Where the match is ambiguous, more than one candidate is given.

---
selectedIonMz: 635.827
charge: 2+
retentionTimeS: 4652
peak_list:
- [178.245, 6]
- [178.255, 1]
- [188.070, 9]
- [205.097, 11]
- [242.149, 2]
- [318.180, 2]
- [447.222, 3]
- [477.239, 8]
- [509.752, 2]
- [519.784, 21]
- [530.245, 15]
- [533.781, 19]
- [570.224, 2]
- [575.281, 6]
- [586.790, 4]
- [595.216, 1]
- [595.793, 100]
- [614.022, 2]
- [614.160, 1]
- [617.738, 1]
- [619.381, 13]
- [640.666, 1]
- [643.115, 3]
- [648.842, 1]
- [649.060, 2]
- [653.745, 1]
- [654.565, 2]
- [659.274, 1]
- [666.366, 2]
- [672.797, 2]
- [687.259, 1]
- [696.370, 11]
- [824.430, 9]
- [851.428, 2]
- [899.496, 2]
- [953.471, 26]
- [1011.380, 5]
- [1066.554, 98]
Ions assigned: 205.097 y1; 242.149 int(IQ); 318.180 y2; 447.222 y3; 477.239 b8++; 533.781 b9++; 575.281 y4; 696.370 b6; 824.430 b7; 851.428 y6; 953.471 b8; 1066.554 b9
What it could be:
#1 GAYKYIQELW (0.99)
Calculated mass: 1269.6394 Da | Observed mass: 1269.639 Da | Order not shown by the fragments: G1-K4, Y5-I6

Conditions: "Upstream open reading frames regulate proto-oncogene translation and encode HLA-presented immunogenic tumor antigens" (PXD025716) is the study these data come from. Source species: Homo sapiens. Sample conditions: material: CD34-enriched hematopoietic progenitor cells from mobilized blood; clinical group: benign (no hematological malignancy); extract: HLA class I peptides (W6/32 immunoaffinity); method: nano-LC-MS/MS, Orbitrap Fusion Lumos, CID, positive. The peptides went into the measurement without being digested by a protease. Acquired with CID fragmentation.